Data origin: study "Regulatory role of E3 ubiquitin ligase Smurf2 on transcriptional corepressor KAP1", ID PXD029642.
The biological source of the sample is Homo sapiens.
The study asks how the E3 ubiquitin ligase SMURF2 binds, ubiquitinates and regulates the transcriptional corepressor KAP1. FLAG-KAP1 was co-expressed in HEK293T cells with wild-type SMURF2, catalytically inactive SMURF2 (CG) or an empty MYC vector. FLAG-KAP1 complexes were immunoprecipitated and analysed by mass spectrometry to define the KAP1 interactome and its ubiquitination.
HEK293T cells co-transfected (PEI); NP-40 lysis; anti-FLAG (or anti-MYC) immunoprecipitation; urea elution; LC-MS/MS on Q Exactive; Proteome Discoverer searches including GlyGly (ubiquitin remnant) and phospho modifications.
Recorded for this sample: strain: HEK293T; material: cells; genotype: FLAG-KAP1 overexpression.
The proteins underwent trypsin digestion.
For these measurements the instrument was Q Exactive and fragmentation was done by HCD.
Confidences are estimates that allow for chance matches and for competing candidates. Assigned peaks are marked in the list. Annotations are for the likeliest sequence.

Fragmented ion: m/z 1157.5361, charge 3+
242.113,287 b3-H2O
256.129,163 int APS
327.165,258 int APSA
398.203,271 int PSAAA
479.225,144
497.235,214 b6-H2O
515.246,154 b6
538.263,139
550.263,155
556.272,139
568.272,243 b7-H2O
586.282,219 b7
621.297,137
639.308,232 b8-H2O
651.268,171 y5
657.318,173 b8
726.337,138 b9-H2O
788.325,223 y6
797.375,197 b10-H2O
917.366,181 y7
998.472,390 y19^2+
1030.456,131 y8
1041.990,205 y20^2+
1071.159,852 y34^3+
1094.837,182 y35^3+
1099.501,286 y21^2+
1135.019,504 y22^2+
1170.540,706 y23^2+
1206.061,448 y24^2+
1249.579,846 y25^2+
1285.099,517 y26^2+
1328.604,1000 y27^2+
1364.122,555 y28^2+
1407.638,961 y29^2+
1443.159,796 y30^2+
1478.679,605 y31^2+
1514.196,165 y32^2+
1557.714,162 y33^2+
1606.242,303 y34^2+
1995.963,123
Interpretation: STAPSAAASASASAAAS(fo)SPAGGGAEALELLEHC(cam)GVC(cam)R (confidence 80%); or STAPSAAASASASAAASS(fo)PAGGGAEALELLEHC(cam)GVC(cam)R (confidence 5%)
Source protein: Transcription intermediary factor 1-beta (TRIM28, Q13263)
Residues: 33-69
Taxon: Homo sapiens